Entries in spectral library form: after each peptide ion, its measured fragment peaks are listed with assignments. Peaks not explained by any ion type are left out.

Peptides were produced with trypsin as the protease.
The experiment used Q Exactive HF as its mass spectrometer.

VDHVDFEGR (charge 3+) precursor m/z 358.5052
120.081 = 67.0 immonium F; 158.093 = 42.5 y1-NH3; 175.119 = 51.7 y1; 215.113 = 15.1 y2-NH3; 225.099 = 20.7 int. DH-CO
232.141 = 73.5 y2; 253.093 = 100.0 int. DH; 352.164 = 30.0 b3; 361.183 = 32.9 y3; 467.192 = 16.2 int. DHVD
508.255 = 19.7 y4; 623.277 = 24.7 y5; 722.347 = 23.9 y6
Match probability: 99%